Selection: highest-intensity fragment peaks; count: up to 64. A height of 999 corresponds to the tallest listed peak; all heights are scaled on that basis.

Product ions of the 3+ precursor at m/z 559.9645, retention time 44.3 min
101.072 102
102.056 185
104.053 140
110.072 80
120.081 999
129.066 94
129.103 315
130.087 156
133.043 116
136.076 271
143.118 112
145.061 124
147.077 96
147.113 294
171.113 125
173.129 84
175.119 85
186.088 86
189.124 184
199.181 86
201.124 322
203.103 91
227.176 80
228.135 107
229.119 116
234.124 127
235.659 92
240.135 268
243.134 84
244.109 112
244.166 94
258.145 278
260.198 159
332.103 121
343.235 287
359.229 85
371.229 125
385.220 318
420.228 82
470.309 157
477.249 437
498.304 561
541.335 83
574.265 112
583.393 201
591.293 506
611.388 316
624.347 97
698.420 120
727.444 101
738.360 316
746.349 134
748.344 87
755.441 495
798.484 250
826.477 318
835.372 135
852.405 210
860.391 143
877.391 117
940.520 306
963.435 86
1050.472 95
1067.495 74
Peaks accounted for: {"147.11": "y1 +K", "260.20": "y2 +L", "420.23": "y3 +C[Carbamidomethyl]", "477.25": "y4 +G", "591.29": "y5 +N", "738.36": "y6 +F", "852.41": "y7 +N", "1067.50": "y10 +SGA", "385.22": "b3 +LRD", "498.30": "b4 +I", "611.39": "b5 +I", "698.42": "b6 +S", "755.44": "b7 +G", "826.48": "b8 +A", "940.52": "b9 +N", "129.10": "y1-H2O", "130.09": "y1-NH3", "574.27": "y5-NH3", "835.37": "y7-NH3", "963.44": "y9-NH3", "1050.47": "y10-NH3", "470.31": "a4", "583.39": "a5", "727.44": "a7", "798.48": "a8", "101.07": "int(GA-CO)", "129.07": "int(GA)", "145.06": "int(SG)", "173.13": "int(IS-CO)", "186.09": "int(AN)", "199.18": "int(II-CO)", "201.12": "int(IS)", "227.18": "int(II)", "229.12": "int(DI)", "240.14": "int(ISG-H2O)", "258.15": "int(ISG)", "332.10": "int(NGC[Carbamidomethyl])", "371.23": "int(IISG)", "120.08": "immonium F", "133.04": "immonium C(cam)"}
Top candidate: LRDIISGANFNGC[Carbamidomethyl]LK
Confidence: near certain
PTMs: carbamidomethylation on C13 | Formula: C72H120N22O22S | Share of listed intensity explained: 75% | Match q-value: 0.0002 | Neutral mass: 1676.872 Da

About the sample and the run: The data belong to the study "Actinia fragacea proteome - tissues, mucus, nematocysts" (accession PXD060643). The origin of the sample is Actinia fragacea. The sample: extract: SDT buffer protein extract, trypsin digest. Digestion protease: trypsin. The mass spectrometer used was Q Exactive HF, with HCD as the fragmentation method.